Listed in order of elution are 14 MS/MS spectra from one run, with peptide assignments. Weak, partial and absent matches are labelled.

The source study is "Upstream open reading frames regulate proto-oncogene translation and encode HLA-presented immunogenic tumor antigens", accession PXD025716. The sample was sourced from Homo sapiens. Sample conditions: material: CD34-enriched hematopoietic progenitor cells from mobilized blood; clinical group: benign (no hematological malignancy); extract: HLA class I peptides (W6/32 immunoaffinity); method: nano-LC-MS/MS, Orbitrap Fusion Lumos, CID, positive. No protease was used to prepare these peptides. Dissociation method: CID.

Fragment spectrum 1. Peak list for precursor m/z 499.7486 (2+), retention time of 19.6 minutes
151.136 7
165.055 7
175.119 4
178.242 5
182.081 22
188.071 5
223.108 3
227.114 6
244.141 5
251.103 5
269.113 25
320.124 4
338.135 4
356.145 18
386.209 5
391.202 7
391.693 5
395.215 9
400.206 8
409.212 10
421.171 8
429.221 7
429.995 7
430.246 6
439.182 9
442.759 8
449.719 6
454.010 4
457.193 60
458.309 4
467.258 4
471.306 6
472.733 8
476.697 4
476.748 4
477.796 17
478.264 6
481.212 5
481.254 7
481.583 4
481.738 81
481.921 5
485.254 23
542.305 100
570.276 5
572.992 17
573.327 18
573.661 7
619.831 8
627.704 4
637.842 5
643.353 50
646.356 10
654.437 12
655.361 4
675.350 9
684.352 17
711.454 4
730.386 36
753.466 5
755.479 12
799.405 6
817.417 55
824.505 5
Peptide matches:
1) SRNAITSSY: confident, 99%
Measured neutral mass: 997.483 Da
Order not shown by the fragments: S1-R2, N3-A4
What each peak is: b5 (542.305), y4 (457.193), b8 (817.417), b6 (643.353), b7 (730.386), y2 (269.113), y1 (182.081), y3 (356.145), b8++ (409.212), y4-H2O (439.182), b8-H2O++ (400.206), b4 (429.221), b8-H2O (799.405), b2-NH3 (227.114), y2-H2O (251.103), b2 (244.141), y5 (570.276), y3-H2O (338.135)

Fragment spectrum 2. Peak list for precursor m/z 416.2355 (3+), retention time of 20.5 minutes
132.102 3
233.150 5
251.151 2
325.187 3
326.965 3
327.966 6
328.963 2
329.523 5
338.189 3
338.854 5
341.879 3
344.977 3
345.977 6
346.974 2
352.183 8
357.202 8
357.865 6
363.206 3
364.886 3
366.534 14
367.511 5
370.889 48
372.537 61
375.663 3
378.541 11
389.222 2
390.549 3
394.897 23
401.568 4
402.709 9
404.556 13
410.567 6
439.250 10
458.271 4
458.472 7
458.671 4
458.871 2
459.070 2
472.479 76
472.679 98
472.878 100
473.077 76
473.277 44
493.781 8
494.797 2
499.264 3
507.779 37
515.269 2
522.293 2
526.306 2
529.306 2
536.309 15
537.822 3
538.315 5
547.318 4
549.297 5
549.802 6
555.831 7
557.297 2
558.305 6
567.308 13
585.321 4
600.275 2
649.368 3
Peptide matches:
1) RRWHLQHTL: probable, 85%
2) another sequence or form: unlikely, 15%
From protein: Telomerase protein component 1 (TEP1, Q99973)
Measured neutral mass: 1245.685 Da
Order not shown by the fragments: R1-Q6
What each peak is: b7++ (507.779), b6++ (439.250), b8++ (558.305), b8-H2O++ isotope (549.802), y2 (233.150), b8-H2O++ (549.297), b7-NH3++ (499.264), y1 (132.102)

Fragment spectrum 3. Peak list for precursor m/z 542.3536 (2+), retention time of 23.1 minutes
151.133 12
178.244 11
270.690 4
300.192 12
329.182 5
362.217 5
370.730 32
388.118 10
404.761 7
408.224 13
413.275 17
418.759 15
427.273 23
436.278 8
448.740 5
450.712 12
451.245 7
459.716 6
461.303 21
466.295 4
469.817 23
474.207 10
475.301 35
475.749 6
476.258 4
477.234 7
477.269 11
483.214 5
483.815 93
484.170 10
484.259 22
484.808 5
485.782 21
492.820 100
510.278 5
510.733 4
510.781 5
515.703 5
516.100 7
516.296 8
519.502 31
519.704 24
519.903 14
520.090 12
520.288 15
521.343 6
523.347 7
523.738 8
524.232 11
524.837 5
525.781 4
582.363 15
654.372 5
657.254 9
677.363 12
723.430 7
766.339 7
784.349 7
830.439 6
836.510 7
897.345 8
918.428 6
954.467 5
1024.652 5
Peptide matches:
1) RRVKAELLV: probable, 95%
From protein: Katanin p60 ATPase-containing subunit A1 (KATNA1, O75449)
Measured neutral mass: 1082.693 Da
Order not shown by the fragments: R1-K4, A5-E6
What each peak is: b8++ (483.815), b8-NH3++ (475.301), b6++ (370.730), b7++ (427.273), b7-NH3++ (418.759), b4-NH3 (523.347), b6-NH3 (723.430), b7-NH3 (836.510), internal KAE (329.182), b6-NH3++ (362.217), b4++ (270.690)

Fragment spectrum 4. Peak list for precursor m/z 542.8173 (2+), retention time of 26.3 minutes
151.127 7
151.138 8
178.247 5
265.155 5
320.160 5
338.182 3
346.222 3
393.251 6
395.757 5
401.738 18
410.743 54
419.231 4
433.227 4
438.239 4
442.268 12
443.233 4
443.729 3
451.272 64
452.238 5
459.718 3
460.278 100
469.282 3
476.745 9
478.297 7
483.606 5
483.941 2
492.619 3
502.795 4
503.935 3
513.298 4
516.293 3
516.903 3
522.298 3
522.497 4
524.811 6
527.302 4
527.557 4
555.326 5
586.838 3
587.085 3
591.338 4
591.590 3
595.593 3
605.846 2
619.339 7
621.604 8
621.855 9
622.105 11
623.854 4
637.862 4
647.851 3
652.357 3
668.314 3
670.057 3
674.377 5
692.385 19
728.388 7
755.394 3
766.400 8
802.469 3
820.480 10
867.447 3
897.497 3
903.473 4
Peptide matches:
1) ERVGLHKVF: confident, 99%
From protein: DNA topoisomerase 2-alpha (TOP2A, P11388)
Measured neutral mass: 1083.620 Da
Order not shown by the fragments: R2-L5
What each peak is: b8++ (460.278), b8-H2O++ (451.272), b7++ (410.743), b6 (692.385), b7-H2O++ (401.738), b7 (820.480), y8++ (478.297), y3 (393.251), b6-H2O (674.377), b5 (555.326), y2 (265.155), b7-H2O (802.469), b6-NH3++ (338.182)

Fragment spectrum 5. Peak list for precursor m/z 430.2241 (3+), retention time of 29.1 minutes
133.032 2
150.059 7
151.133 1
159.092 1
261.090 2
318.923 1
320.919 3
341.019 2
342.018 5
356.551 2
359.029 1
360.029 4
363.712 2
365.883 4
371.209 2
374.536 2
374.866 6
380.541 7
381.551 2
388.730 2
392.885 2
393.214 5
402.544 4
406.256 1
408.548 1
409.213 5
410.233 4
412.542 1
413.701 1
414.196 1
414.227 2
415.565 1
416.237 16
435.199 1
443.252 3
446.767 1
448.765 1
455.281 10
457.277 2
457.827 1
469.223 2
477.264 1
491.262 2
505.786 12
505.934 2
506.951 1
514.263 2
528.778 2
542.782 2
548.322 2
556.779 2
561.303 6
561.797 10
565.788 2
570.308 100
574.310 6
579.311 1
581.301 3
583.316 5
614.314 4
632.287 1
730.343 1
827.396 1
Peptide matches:
1) RRYHILGNEM: probable, 90%
From protein: Kelch-like protein 24 (KLHL24, Q6TFL4)
Measured neutral mass: 1287.650 Da
Order not shown by the fragments: R1-I5, L6-G7
What each peak is: b9++ (570.308), b8++ (505.786), b9-NH3++ (561.797), y1 (150.059), b9-H2O++ (561.303), y2-H2O (261.090), b5++ (363.712), internal LGNE (414.196), b7++ (448.765)

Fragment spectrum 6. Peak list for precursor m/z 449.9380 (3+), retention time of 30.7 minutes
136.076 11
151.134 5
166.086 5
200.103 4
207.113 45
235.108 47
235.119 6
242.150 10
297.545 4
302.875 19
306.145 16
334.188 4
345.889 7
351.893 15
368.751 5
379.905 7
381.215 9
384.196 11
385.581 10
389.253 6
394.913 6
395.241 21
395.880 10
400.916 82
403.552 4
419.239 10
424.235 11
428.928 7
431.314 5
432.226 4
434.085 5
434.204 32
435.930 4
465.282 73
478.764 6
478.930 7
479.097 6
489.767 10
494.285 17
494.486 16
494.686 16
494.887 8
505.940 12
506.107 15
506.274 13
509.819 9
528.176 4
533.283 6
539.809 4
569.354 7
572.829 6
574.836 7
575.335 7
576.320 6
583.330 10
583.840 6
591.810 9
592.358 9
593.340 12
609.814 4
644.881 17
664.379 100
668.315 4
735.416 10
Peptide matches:
1) RLPRVRKEFF: possible, 60%
2) another sequence or form: possible, 40%
Measured neutral mass: 1346.792 Da
What each peak is: b8-NH3++ (509.819), y1 (166.086), y8++ (539.809)

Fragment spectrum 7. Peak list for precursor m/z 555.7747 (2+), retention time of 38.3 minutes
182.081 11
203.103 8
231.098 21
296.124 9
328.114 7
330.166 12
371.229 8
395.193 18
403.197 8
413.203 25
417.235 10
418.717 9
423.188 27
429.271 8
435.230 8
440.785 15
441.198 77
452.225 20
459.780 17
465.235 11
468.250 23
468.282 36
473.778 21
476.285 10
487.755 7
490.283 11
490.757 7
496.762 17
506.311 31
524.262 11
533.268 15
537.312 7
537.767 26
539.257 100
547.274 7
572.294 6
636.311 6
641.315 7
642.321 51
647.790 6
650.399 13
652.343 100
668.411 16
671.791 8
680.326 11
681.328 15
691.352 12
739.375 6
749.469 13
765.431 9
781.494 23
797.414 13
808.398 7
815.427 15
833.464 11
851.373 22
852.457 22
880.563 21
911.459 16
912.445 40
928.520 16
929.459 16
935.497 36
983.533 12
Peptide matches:
1) EESILSRNY: confident, 99%
From protein: Coiled-coil domain-containing protein 69 (CCDC69, A6NI79)
Measured neutral mass: 1109.535 Da
Order not shown by the fragments: none
What each peak is: y5 (652.343), y4 (539.257), b4-H2O (441.198), b8-NH3 (912.445), y7 (852.457), a2 (231.098), y3 (452.225), b8-H2O (911.459), b7 (815.427), b7-H2O (797.414), internal ESI (330.166), b8++ (465.235), y1 (182.081), y6 (765.431), y2 (296.124), b6-H2O (641.315), b3-H2O (328.114), b5 (572.294)
Likely also present: RLQEDPPVGV, charge 2, m/z 555.30; its peaks: y4 (371.229), y5 (468.282), b5 (642.321), b6 (739.375), b8 (935.497)

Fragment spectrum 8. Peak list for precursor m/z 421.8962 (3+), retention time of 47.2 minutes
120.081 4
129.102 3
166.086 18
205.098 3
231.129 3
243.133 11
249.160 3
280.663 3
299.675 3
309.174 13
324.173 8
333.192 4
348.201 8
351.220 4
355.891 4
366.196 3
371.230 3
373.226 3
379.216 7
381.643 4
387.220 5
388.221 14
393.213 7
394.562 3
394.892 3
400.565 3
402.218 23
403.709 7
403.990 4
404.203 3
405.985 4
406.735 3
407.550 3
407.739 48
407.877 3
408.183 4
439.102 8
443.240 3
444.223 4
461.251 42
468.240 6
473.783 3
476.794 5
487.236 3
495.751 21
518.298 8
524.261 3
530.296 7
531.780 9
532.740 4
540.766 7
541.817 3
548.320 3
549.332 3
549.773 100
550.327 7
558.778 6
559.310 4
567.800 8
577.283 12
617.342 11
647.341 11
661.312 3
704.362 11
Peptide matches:
1) KELFEGVQKW: confident, 99%
From protein: Protein regulator of cytokinesis 1 (PRC1, O43663)
Measured neutral mass: 1262.667 Da
Order not shown by the fragments: K1-L3
What each peak is: y3 (461.251), b7++ (402.218), y5++ (309.174), y5 (617.342), b6 (704.362), b5 (647.341), b4 (518.298), b5++ (324.173), b9++ (530.296), b7-H2O++ (393.213), y3-NH3 (444.223), imm F (120.081), y2 (333.192), b3 (371.230), y4++ (280.663), y3++ (231.129), y1 (205.098), y3-H2O (443.240)

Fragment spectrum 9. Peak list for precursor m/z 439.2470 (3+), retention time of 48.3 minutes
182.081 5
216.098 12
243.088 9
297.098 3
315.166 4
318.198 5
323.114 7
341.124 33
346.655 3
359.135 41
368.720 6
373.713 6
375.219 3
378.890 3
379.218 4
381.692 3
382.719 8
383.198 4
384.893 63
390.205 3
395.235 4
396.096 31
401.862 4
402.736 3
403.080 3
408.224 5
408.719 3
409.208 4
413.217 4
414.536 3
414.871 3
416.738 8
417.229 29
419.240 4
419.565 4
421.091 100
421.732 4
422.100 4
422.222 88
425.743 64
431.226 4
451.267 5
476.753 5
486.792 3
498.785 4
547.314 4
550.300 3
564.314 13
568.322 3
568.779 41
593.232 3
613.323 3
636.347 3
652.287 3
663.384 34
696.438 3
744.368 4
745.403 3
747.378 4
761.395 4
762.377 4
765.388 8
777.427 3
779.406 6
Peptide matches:
1) YRLRFELRY: probable, 90%
From protein: Interleukin-6 receptor subunit alpha (IL6R, P08887)
Measured neutral mass: 1314.719 Da
Order not shown by the fragments: L3-F5, L7-R8
What each peak is: y8+++ (384.893), b5++ (368.720), y3 (451.267), y1 (182.081), y7++ (498.785), y8-NH3++ (568.322)

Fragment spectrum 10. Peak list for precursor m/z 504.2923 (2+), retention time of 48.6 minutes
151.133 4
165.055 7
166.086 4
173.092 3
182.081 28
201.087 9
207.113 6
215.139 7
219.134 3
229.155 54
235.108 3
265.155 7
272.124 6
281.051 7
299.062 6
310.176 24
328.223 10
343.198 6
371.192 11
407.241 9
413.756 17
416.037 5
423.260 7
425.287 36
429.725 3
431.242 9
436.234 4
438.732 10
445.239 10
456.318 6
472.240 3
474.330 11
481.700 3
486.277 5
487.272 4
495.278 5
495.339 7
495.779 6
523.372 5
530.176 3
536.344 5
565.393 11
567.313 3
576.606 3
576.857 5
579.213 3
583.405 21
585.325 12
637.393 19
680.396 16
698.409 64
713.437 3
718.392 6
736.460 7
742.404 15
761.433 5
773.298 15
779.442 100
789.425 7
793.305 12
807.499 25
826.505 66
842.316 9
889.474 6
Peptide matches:
1) AEAVTLIKY: confident, 99%
From protein: Zinc finger BED domain-containing protein 5 (ZBED5, Q49AG3)
Measured neutral mass: 1006.570 Da
Order not shown by the fragments: A1-E2
What each peak is: b8 (826.505), b7 (698.409), y1 (182.081), y7 (807.499), y2 (310.176), y5 (637.393), b8++ (413.756), b7-H2O (680.396), b6 (585.325), b4 (371.192), internal TLI (328.223), b2 (201.087), internal TL (215.139), y6 (736.460), y3 (423.260), p-NH3++ (495.779), b3 (272.124), internal TLIK (456.318), a4 (343.198), y4 (536.344), a2 (173.092), b5 (472.240), b6-H2O (567.313)

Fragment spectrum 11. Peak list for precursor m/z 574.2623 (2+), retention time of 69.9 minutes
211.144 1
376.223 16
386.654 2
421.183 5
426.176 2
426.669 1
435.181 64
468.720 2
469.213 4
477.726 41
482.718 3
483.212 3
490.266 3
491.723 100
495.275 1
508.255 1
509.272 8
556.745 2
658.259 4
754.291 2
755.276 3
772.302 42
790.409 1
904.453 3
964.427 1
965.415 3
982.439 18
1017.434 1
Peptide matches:
1) QWNNDNPLF: probable, 90%
From protein: Integrin beta-2 (ITGB2, P05107)
Measured neutral mass: 1146.510 Da
Order not shown by the fragments: Q1-D5, P7-L8
What each peak is: b6 (772.302), b8 (982.439), y3 (376.223), b5 (658.259), y4 (490.266), b8-NH3 (965.415), b6-NH3 (755.276), b6-H2O (754.291), b8-H2O (964.427)

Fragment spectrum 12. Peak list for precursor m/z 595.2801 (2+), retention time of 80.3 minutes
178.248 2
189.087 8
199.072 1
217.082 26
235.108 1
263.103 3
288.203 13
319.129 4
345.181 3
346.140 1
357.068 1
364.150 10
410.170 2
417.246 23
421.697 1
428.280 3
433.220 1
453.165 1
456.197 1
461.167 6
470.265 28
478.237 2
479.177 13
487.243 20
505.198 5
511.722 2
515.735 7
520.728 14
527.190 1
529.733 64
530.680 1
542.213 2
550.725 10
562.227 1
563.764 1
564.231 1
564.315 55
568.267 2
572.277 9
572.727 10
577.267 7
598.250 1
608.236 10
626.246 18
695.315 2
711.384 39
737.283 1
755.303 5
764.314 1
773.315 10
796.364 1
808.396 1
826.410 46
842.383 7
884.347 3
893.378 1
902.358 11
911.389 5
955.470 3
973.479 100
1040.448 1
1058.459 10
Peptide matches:
1) SEFDFFERL: confident, 99%
From protein: Semaphorin-4A (SEMA4A, Q9H3S1)
Measured neutral mass: 1188.546 Da
Order not shown by the fragments: S1-E2
What each peak is: y7 (973.479), b8++ (529.733), y4 (564.315), y6 (826.410), y5 (711.384), b2 (217.082), y3 (417.246), y7++ (487.243), b5 (626.246), b8-H2O++ (520.728), y2 (288.203), b4 (479.177), b7 (902.358), b6 (773.315), b8 (1058.459), b3 (364.150), b5-H2O (608.236), a2 (189.087), b4-H2O (461.167), b6-H2O (755.303), internal FD (263.103), y7-H2O (955.470), b7-H2O (884.347), y7-H2O++ (478.237), internal FDF (410.170), b3-H2O (346.140), a5 (598.250), internal FD-CO (235.108), y6-H2O (808.396), b8-H2O (1040.448), b2-H2O (199.072), internal FER (433.220)

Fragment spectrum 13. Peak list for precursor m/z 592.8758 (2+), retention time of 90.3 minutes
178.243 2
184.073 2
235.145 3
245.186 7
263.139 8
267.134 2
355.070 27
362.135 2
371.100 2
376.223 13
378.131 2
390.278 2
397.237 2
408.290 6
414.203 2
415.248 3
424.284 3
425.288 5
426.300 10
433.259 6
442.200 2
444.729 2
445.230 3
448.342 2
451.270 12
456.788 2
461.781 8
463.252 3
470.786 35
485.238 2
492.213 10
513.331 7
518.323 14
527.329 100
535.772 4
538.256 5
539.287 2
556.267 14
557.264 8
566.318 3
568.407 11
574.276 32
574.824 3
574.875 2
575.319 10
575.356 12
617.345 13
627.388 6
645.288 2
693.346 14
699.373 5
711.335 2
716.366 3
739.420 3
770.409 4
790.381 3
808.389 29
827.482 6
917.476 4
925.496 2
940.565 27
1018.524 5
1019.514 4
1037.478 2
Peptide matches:
1) M[Oxidation]RLSLPLLLL: probable, 90%
From protein: Marginal zone B- and B1-cell-specific protein (MZB1, Q8WU39)
Measured neutral mass: 1183.737 Da
Order not shown by the fragments: M1-L5, P6-L7
What each peak is: b9++ (527.329), b8++ (470.786), b8 (940.565), b9-H2O++ (518.323), b5 (617.345), y5 (568.407), b8-H2O++ (461.781), y2 (245.186), b7 (827.482)
Likely also present: VYLPPEAFTF, charge 2, m/z 592.30; its peaks: b2 (263.139), y2 (267.134), b3 (376.223), y3 (414.203), y4 (485.238), b6 (699.373), y6 (711.335), b7 (770.409), y7 (808.389), b8 (917.476), b9 (1018.524)

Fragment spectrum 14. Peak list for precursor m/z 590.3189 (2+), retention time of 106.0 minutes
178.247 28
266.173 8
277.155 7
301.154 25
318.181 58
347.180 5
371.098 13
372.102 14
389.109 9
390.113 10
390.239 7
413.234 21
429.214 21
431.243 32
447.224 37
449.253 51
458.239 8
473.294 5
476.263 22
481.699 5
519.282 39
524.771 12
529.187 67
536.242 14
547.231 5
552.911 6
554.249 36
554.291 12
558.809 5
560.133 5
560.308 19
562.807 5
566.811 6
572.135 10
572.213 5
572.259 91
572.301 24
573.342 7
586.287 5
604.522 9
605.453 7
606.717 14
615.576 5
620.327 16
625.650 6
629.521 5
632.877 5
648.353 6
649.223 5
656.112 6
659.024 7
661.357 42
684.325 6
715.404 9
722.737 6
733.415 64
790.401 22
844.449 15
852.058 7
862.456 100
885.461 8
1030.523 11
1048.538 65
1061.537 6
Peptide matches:
1) YLLETLEWL: confident, 99%
From protein: DNA polymerase epsilon catalytic subunit A (POLE, Q07864)
Measured neutral mass: 1178.623 Da
Order not shown by the fragments: Y1-L2
What each peak is: b7 (862.456), b8 (1048.538), b6 (733.415), y2 (318.181), y5 (661.357), b4 (519.282), y3 (447.224), y6 (790.401), y3-H2O (429.214), y4 (560.308), b5 (620.327), b7-H2O (844.449), b8-H2O (1030.523), b6-H2O (715.404), b3 (390.239), b2 (277.155)